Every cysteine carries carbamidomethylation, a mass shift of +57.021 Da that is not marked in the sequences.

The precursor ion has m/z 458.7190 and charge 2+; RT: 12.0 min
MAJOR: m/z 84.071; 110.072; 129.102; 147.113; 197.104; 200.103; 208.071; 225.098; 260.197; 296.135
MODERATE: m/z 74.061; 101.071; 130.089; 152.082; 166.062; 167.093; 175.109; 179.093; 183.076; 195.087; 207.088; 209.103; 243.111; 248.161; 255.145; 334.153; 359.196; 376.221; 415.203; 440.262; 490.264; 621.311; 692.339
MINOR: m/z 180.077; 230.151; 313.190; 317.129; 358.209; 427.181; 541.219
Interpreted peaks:
- y(1), 147.11
- y(2), 248.16
- y(3), 376.22
- y(4), 490.26
- y(5), 621.31
- y(6), 692.34
- y(7)(2+), 415.20
- b(2), 225.10
- b(3), 296.14
- b(4), 427.18
- b(5), 541.22
- y(1)-H2O, 129.10
- y(2)-H2O, 230.15
- y(3)-H2O, 358.21
- y(3)-NH3, 359.20
- b(2)-H2O, 207.09
- a(2), 197.10
- internal HA, 209.10
- internal NQ, 243.11
- internal AMN, 317.13
- immonium T, 74.06
- immonium Q, 101.07
- immonium H, 110.07
Call: SHAMNQTK
Posterior probability: 99%
Modified residues: none
Theoretical neutral mass: 915.4233 Da
Mass error: +0.2 ppm
Intensity explained: 58%
Bond coverage: 7 of 7
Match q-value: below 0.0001
Protein match: Large ribosomal subunit protein bL28 (rpmB, P66155)
Organism: Streptococcus pneumoniae
Observed mass: 915.423 Da

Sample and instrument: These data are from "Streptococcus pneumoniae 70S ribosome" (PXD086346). Sample from Streptococcus pneumoniae TIGR4. Sample details: strain: TIGR4; material: purified 70S ribosome; extract: in-gel trypsin digest, three gel slices. Protease: trypsin. The data come from Q Exactive HF.